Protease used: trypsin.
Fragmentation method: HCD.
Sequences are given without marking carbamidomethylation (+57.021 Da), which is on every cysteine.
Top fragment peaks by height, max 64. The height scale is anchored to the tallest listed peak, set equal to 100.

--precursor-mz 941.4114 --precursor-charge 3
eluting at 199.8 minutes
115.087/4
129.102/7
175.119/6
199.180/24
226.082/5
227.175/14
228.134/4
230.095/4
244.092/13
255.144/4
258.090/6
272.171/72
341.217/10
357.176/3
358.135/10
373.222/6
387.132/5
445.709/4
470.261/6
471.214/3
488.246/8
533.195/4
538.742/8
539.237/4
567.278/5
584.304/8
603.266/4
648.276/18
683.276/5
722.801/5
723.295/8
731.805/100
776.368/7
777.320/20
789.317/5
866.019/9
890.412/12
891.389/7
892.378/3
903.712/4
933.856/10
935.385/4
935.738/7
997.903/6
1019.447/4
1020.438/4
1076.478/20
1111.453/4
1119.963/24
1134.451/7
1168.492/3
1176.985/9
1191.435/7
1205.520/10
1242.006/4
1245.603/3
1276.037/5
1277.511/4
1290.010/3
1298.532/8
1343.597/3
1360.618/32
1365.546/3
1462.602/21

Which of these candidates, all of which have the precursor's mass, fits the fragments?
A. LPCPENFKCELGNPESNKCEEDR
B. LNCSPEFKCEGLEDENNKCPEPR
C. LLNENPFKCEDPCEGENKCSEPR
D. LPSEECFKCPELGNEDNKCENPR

Pick C, LLNENPFKCEDPCEGENKCSEPR. Matched b and y ions stand at 1 for A, 4 for B, 29 for C and 3 for D.

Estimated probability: 0.99
What each peak is: y1 = 175.119; a2 = 199.180; int NE-H2O = 226.082; b2 = 227.175; int LN = 228.134; int PC-CO = 230.095; int NE = 244.092; y2-NH3 = 255.144; int PC = 258.090; y2 = 272.171; b3 = 341.217; int LNE = 357.176; int NEN = 358.135; int PFK = 373.222; int PCE = 387.132; y7 2+ = 445.709; b4 = 470.261; y4 = 488.246; y9 2+ = 538.742; b5-NH3 = 567.278; b5 = 584.304; y10 2+ = 603.266; y5 = 648.276; y11 2+ = 683.276; y12-H2O 2+ = 722.801; y12-NH3 2+ = 723.295; y12 2+ = 731.805; y6 = 776.368; int PFKCED = 777.320; y13 2+ = 789.317; y21 3+ = 866.019; y7 = 890.412; y22 3+ = 903.712; y15 2+ = 933.856; p-NH3 3+ = 935.738; y16 2+ = 997.903; y8 = 1019.447; y9 = 1076.478; y18-NH3 2+ = 1111.453; y18 2+ = 1119.963; y19 2+ = 1176.985; y10 = 1205.520; b10 = 1245.603; b21 2+ = 1276.037; y21-NH3 2+ = 1290.010; y21 2+ = 1298.532; b11-NH3 = 1343.597; b11 = 1360.618; y11 = 1365.546; y12 = 1462.602